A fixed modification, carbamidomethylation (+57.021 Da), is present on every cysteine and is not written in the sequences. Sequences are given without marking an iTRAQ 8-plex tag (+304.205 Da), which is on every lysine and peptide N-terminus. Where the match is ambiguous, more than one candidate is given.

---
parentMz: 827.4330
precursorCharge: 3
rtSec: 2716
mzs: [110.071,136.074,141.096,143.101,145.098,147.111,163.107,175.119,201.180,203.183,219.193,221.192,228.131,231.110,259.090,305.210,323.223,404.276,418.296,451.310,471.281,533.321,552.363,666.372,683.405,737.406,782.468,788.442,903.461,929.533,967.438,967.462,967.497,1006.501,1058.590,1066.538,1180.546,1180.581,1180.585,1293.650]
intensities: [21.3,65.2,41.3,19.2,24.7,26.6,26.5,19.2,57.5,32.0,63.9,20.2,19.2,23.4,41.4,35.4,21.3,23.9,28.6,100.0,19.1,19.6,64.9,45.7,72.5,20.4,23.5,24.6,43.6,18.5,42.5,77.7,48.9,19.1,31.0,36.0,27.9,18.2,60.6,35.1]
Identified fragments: y1 at 451.310, y2 at 552.363, y3 at 683.405, y4 at 782.468, y5 at 929.533, y6 at 1058.590, b3 at 666.372, b4 at 737.406, b6 at 967.462, b7 at 1066.538, b8 at 1180.581, b9 at 1293.650, y15-NH3++ at 1006.501, b5-CH4SO at 788.442, b6-CH4SO at 903.461, cleaved tag at 305.210
Hits:
- M[Oxidation]TLADDVNLEEFVMTK [99%]
Modified residues: oxidation on M1 | Elemental formula: C94[13C]14H178N24[15N]2O35S2 | Monoisotopic mass: 2479.2800 Da | Backbone bonds with an ion: 12 of 15 | Measured neutral mass: 2479.277 Da

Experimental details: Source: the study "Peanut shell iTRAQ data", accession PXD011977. The sample was prepared from Arachis hypogaea. Recorded for this sample: run type: fraction series; material: shell; extract: high-pH reversed-phase peptide fraction; itraq channels: mixed treatment conditions. Digestion of the proteins employed trypsin. The spectra were recorded on TripleTOF 5600.